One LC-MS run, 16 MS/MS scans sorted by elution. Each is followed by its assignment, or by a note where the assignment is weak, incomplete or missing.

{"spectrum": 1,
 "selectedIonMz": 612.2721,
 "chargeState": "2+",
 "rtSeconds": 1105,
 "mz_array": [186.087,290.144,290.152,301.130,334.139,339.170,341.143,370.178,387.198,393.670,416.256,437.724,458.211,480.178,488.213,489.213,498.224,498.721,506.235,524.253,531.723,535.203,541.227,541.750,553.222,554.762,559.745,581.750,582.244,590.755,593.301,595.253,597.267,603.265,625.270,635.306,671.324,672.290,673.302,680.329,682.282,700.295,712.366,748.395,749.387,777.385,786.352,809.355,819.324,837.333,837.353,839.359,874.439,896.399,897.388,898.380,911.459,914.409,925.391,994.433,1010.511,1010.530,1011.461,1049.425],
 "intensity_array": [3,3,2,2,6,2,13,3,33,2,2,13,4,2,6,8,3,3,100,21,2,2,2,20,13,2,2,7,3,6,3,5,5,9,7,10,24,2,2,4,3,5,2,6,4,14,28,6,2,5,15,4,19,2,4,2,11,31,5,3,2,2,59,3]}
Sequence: [+26.0157]-DAPQDFHPDR [highly likely]
Modified residues: an acetaldehyde adduct on the N-terminus; Monoisotopic mass: 1222.5367 Da; Share of listed intensity explained: 68%; Precursor neutral mass: 1222.530 Da
Assigned peaks:
290.14: y2
341.14: int PQD
387.20: y3
488.21: int PQDF
506.24: y8++
524.25: y4
541.75: y9++
553.22: b5
603.27: precursor-H2O++
625.27: int PQDFH
671.32: y5
682.28: b6-H2O
700.30: b6
786.35: y6
809.36: a7
837.35: b7
896.40: y7-H2O
897.39: y7-NH3
914.41: y7
994.43: y8-NH3
1011.46: y8
1049.43: b9

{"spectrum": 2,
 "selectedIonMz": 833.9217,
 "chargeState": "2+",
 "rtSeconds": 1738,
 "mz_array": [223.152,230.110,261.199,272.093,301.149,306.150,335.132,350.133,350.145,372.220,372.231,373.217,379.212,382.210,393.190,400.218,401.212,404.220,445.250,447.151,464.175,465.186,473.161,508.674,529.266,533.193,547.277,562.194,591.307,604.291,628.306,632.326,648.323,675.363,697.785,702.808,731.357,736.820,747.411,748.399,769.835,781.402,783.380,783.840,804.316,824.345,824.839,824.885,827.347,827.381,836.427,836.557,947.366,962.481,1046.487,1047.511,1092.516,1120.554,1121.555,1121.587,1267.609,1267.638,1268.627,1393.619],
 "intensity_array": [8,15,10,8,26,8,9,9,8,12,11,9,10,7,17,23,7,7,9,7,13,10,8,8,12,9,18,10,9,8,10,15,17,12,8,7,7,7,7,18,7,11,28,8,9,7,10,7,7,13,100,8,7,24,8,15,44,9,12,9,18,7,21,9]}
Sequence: TGAAVFGTQSVGTQSAGK [highly likely]
Modified residues: none; Monoisotopic mass: 1665.8322 Da; Share of listed intensity explained: 28%; Precursor neutral mass: 1665.829 Da
Assigned peaks:
230.11: b3
301.15: b4
372.22: a5
382.21: b5-H2O
400.22: b5
529.27: b6-H2O
547.28: b6
591.31: y6
648.32: y7
747.41: y8
783.38: y17++
962.48: y10
1046.49: y11-NH3
1120.55: y12
1121.56: y12 iso1
1267.64: y13

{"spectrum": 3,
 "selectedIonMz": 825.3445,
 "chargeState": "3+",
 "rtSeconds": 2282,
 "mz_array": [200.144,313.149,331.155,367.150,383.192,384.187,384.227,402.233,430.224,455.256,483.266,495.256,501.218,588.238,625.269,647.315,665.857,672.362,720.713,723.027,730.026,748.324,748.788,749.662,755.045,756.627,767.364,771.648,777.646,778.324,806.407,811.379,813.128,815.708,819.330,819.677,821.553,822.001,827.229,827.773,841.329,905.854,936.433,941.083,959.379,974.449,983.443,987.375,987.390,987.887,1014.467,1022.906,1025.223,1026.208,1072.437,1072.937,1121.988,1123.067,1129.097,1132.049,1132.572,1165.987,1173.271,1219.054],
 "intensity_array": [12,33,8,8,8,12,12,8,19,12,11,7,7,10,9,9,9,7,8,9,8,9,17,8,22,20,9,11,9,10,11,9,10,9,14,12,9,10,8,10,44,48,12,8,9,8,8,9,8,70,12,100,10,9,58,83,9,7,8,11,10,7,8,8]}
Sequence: GSSVVAYEGQSWHDYC[+57.0215]FH[+57.0215]C[+57.0215]K [less likely]
Precursor neutral mass: 2473.012 Da
Assigned peaks:
313.15: b4-H2O
331.16: b4
402.23: a5
430.22: b5
501.22: y3
748.79: y10++
819.33: precursor-H2O+++
819.68: precursor-NH3+++
841.33: y12++
905.85: y13++
987.39: y14++
1022.91: y15++
1072.44: y16++
1072.94: y16++ iso1
1121.99: y17++

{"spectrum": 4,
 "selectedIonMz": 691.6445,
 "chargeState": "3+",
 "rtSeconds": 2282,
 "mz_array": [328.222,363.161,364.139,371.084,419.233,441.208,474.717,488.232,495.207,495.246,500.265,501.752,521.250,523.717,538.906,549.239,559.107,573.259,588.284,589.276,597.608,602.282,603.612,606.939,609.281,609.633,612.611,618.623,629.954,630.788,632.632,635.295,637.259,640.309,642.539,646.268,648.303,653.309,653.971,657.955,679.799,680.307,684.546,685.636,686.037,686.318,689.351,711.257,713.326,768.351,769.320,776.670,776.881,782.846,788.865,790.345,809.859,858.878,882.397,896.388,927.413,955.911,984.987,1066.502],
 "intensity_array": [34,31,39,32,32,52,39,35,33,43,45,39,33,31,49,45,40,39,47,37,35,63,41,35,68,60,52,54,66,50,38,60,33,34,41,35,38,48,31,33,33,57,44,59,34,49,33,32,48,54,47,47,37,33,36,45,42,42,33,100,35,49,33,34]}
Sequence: DAGLHC[+57.0215]LELGHTGEAGPHAM [more likely than not]
Precursor neutral mass: 2071.912 Da
Assigned peaks:
495.21: y10-H2O++
523.72: y11-H2O++
589.28: y12++
602.28: b11++
685.64: precursor-H2O+++
769.32: y8
790.35: y15++
809.86: b16++
858.88: y16++
896.39: b8
1066.50: b10

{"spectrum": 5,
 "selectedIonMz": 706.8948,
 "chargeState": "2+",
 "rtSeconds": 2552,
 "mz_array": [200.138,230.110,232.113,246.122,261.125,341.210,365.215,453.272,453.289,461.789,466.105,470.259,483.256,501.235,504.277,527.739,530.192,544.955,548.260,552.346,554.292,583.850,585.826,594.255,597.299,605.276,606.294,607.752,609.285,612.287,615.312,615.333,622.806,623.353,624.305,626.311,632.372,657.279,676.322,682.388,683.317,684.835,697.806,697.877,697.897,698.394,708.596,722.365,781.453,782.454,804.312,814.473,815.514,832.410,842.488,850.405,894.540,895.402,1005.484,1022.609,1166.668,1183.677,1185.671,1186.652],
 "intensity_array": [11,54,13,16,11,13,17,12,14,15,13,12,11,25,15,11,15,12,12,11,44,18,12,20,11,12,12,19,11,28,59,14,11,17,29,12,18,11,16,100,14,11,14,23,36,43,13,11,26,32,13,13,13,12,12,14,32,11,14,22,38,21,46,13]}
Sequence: QVYQIVKPLNPN [almost certain]
Modified residues: none; Monoisotopic mass: 1411.7823 Da; Share of listed intensity explained: 44%; Precursor neutral mass: 1411.775 Da
Assigned peaks:
200.14: a2
230.11: y2
504.28: int VYQI
554.29: y5
615.31: b5-NH3
682.39: y6
697.90: precursor-H2O++
698.39: precursor-NH3++
781.45: y7
842.49: b7-NH3
894.54: y8
1022.61: y9
1166.67: b10-NH3
1183.68: b10
1185.67: y10

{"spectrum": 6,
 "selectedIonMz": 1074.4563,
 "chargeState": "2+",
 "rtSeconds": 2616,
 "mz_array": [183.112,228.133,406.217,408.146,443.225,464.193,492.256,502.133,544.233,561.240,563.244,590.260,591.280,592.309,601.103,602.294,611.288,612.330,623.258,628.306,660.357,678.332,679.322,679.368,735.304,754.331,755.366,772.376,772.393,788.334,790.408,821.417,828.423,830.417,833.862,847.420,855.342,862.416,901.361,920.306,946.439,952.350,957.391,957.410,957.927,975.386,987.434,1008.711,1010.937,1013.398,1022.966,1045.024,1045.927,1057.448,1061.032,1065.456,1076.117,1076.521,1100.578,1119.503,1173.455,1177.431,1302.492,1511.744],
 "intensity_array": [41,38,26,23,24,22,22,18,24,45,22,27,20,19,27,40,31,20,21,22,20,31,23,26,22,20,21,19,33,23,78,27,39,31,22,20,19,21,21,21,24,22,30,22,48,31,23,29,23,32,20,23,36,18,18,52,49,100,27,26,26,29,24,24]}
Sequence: SFLGSQGIGQC[+57.0215]YDSSPC[+57.0215]ER [about even]
Precursor neutral mass: 2146.898 Da
Assigned peaks:
228.13: int GIG
464.19: y3
561.24: y4
602.29: b6-H2O
735.30: y6
772.39: b8-H2O
790.41: b8
847.42: b9
957.41: y17++
1013.40: y8
1065.46: precursor-H2O++

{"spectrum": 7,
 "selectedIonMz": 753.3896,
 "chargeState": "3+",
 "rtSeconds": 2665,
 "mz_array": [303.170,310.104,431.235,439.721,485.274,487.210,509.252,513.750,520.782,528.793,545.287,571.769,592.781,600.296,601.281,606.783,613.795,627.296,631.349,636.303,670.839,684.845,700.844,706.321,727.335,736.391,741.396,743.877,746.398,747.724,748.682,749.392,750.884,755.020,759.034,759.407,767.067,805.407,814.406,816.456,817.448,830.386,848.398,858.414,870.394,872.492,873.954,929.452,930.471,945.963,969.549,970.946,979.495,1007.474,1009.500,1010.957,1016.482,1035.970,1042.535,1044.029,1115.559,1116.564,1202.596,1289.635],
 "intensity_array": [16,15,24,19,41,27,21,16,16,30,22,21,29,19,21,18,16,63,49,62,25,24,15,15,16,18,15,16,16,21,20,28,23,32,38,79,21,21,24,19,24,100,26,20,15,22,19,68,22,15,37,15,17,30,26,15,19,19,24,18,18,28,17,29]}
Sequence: LKETIDNN[+0.9840]SVSSPLQSLQQR [more likely than not]; LKETIDN[+0.9840]NSVSSPLQSLQQR [less likely]
The peaks do not settle the modification site.
Precursor neutral mass: 2257.147 Da
Assigned peaks, assuming the first:
431.24: y3
485.27: y8++
528.79: y9++
631.35: y5
636.30: b12-H2O++
684.85: b13-H2O++
741.40: y6-H2O
747.72: precursor-NH3+++
759.41: y6
805.41: b15-H2O++
814.41: b15++
872.49: y7
929.45: b8
969.55: y8
1016.48: b9
1042.54: b19++
1115.56: b10
1202.60: b11
1289.64: b12

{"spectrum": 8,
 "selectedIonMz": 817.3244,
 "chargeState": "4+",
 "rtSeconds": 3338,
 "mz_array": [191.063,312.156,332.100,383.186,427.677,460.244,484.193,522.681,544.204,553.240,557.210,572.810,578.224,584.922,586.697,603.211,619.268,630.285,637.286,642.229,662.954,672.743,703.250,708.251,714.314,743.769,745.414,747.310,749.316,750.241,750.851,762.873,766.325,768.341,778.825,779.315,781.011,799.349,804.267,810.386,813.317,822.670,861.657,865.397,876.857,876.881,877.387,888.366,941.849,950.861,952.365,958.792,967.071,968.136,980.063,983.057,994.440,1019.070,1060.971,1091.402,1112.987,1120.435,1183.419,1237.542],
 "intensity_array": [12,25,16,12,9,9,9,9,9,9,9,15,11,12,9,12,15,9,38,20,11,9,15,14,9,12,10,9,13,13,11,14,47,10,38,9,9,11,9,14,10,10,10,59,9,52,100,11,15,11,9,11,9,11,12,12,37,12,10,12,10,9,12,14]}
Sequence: GNC[+57.0215]FC[+57.0215]YGHASEC[+57.0215]APVDGFNEEVEGMVHGH [highly likely]
Modified residues: carbamidomethylation on C3, carbamidomethylation on C5 and carbamidomethylation on C12; Monoisotopic mass: 3265.2746 Da; Share of listed intensity explained: 50%; Precursor neutral mass: 3265.268 Da
Assigned peaks:
312.16: int PVD
332.10: b3
553.24: y10-H2O++
584.92: y16+++
619.27: y11++
630.29: int PVDGFN
637.29: y6
642.23: b11++
766.33: y7
778.83: y14++
865.40: y8
876.88: y16++
877.39: y16++ iso1
941.85: b17++
994.44: y9
1237.54: y11

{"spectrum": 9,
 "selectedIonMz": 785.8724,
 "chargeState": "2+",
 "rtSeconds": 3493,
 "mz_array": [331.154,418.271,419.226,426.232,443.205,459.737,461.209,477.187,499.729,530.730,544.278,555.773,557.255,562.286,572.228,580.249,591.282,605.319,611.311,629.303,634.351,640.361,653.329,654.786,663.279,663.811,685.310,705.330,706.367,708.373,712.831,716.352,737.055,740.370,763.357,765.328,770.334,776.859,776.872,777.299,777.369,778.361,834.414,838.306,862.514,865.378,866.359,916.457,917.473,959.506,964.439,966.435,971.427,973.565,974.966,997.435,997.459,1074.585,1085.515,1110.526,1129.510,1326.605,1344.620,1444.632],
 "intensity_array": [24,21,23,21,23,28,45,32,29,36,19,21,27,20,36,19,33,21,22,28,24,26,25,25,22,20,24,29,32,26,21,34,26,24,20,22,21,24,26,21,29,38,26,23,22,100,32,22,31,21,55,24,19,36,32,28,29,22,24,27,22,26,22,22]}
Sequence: KSDIYVC[+57.0215]MISFAH [almost certain]
Modified residues: carbamidomethylation on C7; Monoisotopic mass: 1569.7320 Da; Share of listed intensity explained: 33%; Precursor neutral mass: 1569.730 Da
Assigned peaks:
331.15: b3
419.23: int ISFA
426.23: b4-H2O
443.21: y4-H2O
461.21: y4
555.77: b9++
663.81: b11-H2O++
705.33: y6
706.37: b6
712.83: y12-H2O++
776.87: precursor-H2O++
777.37: precursor-NH3++
865.38: y7
964.44: y8
997.46: b8
1110.53: b9
1326.61: b11-H2O
1344.62: b11

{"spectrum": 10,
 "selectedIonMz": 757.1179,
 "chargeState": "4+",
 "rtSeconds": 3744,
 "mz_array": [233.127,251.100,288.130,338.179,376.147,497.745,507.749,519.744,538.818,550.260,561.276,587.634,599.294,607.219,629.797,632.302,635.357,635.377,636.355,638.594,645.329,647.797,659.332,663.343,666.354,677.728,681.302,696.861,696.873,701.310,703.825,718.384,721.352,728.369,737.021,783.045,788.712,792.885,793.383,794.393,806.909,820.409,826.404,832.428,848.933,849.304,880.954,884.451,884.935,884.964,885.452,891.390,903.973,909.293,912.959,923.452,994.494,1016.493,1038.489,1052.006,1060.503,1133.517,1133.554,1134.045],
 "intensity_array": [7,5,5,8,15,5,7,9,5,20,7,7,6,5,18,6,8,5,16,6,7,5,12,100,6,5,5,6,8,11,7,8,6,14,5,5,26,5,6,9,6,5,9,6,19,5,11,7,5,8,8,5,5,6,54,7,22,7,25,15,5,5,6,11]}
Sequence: HSLPDLPYDYGALEPHINAQIM[+15.9949]QLHH [highly likely]
Modified residues: oxidation on M22; Monoisotopic mass: 3024.4552 Da; Share of listed intensity explained: 52%; Precursor neutral mass: 3024.442 Da
Assigned peaks:
338.18: b3
376.15: int PYD
519.74: b9++
550.26: b5
629.80: b11++
645.33: b6-H2O
663.34: b6
681.30: y5
701.31: int PDLPYD
794.39: y6
848.93: y14++
884.45: y15++
912.96: y16++
923.45: b8
994.49: y17++
1038.49: b9
1052.01: y18++
1133.55: y19++

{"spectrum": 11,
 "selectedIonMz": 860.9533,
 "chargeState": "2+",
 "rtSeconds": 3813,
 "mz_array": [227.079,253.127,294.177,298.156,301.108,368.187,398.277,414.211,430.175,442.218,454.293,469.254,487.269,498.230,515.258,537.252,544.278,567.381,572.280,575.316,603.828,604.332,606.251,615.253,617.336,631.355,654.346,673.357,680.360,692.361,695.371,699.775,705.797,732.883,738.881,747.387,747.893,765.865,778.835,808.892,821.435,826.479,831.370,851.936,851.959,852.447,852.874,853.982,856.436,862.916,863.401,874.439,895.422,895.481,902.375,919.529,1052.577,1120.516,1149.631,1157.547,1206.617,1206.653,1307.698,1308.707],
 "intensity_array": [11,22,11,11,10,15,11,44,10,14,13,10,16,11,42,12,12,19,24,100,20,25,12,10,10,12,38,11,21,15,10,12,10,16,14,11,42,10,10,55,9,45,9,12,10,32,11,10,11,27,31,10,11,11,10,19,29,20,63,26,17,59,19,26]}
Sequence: LNWTGPPEPIEAAVAR [highly likely]
Modified residues: none; Monoisotopic mass: 1719.8944 Da; Share of listed intensity explained: 50%; Precursor neutral mass: 1719.892 Da
Assigned peaks:
414.21: b3
469.25: y9-H2O++
487.27: a4
498.23: b4-NH3
515.26: b4
572.28: b5
575.32: y11++
603.83: y12++
604.33: y12++ iso1
654.35: y13++
738.88: y14-NH3++
747.39: y14++
826.48: y8
851.96: precursor-H2O++
852.45: precursor-NH3++
895.42: b8
1052.58: y10
1149.63: y11
1206.65: y12
1307.70: y13
1308.71: y13 iso1

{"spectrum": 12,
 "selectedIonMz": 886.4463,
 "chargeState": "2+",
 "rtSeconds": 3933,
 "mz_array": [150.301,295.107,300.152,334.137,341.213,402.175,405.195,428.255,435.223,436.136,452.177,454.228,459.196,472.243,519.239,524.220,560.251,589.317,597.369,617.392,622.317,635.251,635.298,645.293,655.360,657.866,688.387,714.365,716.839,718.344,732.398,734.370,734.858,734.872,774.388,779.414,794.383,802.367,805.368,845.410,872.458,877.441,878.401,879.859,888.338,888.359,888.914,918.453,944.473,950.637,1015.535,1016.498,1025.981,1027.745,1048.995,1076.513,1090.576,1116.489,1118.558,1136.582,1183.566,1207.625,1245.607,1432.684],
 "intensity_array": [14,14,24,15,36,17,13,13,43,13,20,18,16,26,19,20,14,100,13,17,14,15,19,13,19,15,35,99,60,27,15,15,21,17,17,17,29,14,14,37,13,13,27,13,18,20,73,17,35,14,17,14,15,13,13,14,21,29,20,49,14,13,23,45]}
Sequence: LAYSEAGDYLVAIEEK selected as M+1 [more likely than not]
Precursor neutral mass: 1770.878 Da (M+1 peak)
Assigned peaks:
405.20: y3
435.22: b4
589.32: y5
635.30: b6
688.39: y6
1118.56: y10-H2O
1136.58: y10
1207.63: y11

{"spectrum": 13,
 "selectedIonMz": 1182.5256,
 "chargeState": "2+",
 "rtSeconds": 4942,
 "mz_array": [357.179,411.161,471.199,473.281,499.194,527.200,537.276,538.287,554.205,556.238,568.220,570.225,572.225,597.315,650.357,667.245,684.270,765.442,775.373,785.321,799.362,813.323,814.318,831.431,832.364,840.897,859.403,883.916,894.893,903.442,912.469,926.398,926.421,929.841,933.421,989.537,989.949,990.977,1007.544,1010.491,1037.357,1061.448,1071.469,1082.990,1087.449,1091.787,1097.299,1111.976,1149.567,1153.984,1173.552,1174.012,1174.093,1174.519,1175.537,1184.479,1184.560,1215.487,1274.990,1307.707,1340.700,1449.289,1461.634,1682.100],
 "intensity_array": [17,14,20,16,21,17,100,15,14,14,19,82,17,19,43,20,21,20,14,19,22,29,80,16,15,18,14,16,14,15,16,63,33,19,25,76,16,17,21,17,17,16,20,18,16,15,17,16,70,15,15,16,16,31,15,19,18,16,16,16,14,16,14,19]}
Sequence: C[+57.0215]N[-17.0265]QIANELC[+57.0215]EC[+57.0215]PELLGSAFR [less likely]; C[+57.0215]NQ[-17.0265]IANELC[+57.0215]EC[+57.0215]PELLGSAFR [less likely]
The peaks do not settle the modification site.
Precursor neutral mass: 2363.037 Da
Assigned peaks, assuming the first:
471.20: a4
499.19: b4
537.28: y5
570.23: b5
650.36: y6
667.25: b6-NH3
684.27: b6
785.32: a7
813.32: b7
832.36: y14-NH3++
840.90: y14++
926.40: b8
933.42: y16++
989.54: y9
989.95: y17++
1149.57: y10
1174.01: precursor-NH3++
1174.52: precursor-NH3++ iso1
1215.49: b10

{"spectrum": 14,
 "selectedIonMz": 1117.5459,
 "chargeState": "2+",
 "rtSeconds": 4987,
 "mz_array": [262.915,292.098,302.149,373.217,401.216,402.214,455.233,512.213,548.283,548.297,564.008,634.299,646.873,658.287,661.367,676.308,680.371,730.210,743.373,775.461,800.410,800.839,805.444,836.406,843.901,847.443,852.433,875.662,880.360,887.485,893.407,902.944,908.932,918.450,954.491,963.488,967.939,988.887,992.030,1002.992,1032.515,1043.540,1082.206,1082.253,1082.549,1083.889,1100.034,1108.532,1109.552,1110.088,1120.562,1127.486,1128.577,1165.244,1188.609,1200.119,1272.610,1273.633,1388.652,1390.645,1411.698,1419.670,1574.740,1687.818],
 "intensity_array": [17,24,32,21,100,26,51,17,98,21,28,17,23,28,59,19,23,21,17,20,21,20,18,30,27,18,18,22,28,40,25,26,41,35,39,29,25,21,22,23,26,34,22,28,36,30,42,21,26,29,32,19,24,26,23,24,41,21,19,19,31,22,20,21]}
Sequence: [+26.0157]-FGAVFLWDSGSSVGEITGHNK [about even]
Precursor neutral mass: 2233.077 Da
Assigned peaks:
302.15: b3
401.22: b4
455.23: y4
548.28: b5
661.37: b6
843.90: y16++
847.44: b7
954.49: y9
1108.53: precursor-H2O++
1272.61: y13

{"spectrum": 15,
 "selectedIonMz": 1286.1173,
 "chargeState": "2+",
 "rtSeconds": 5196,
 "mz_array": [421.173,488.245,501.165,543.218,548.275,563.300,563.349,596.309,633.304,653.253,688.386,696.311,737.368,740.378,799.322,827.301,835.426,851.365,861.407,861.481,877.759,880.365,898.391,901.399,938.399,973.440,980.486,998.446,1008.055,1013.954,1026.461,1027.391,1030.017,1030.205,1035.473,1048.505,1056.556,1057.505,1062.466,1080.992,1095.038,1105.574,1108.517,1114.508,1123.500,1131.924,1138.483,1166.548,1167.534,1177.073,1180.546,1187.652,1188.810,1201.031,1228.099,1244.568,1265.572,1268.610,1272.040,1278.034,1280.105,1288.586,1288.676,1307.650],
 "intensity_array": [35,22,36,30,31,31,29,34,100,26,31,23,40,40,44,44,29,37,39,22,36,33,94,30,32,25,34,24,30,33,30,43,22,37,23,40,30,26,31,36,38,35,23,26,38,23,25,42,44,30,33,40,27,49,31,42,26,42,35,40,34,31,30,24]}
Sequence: GYYEQTGVGPLPVVLFN[+0.9840]GMPFER [about even]
Precursor neutral mass: 2570.220 Da
Assigned peaks:
548.28: y4
799.32: b7
851.37: y7
880.37: b8-H2O
898.39: b8
938.40: b9-NH3
998.45: y8
1030.02: y19++
1244.57: b12-H2O

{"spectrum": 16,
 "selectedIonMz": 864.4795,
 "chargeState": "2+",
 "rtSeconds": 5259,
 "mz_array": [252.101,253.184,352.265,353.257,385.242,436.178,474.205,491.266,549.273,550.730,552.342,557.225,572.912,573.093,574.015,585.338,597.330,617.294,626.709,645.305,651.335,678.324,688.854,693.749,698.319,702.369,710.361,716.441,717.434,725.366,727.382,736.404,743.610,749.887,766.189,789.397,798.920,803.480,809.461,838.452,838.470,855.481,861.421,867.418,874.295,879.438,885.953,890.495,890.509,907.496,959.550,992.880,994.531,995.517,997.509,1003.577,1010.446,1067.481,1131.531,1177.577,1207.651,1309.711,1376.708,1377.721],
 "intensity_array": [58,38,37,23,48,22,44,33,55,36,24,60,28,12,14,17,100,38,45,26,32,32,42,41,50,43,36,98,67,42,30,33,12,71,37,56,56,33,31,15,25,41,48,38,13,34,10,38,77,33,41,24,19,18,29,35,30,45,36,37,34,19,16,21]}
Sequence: [+26.0157]-ILVEDELSSPVVVFR [about even]
Precursor neutral mass: 1726.944 Da
Assigned peaks:
352.27: b3
688.85: y12++
716.44: y6
725.37: b6
803.48: y7
838.45: b7
855.48: precursor-H2O++
890.51: y8
1003.58: y9
1376.71: y12
1377.72: y12 iso1

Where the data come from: Species: Homo sapiens. Experimental condition: material: esophagogastric junction tissue. The peptides result from digestion with trypsin. Instrument | autoflex.